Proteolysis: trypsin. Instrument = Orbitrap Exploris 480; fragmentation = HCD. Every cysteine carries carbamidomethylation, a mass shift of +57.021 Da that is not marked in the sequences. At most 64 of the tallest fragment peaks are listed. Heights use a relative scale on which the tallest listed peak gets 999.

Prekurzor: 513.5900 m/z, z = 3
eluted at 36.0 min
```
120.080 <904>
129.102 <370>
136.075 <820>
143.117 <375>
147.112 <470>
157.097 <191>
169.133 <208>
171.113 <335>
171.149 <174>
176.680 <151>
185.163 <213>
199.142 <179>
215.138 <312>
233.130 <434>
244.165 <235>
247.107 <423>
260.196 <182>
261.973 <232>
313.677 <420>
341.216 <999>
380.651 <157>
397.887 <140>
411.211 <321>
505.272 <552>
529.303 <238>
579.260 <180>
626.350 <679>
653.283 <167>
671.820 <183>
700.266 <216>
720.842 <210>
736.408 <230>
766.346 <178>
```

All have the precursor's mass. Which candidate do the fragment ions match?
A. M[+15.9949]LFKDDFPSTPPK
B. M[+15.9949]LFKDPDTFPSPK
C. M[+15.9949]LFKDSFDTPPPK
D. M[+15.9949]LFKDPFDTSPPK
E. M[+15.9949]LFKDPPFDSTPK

A
How many b and y ions does each candidate match? 8 for A, 2 for B, 4 for C, 5 for D and 2 for E.

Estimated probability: 0.99
Interpreted peaks: {"341.216": "y3", "120.080": "F immonium", "626.350": "y6", "147.112": "y1", "233.130": "a2", "313.677": "y6 2+", "129.102": "y1-H2O", "171.113": "y3 2+", "529.303": "y5", "244.165": "y2", "766.346": "b6"}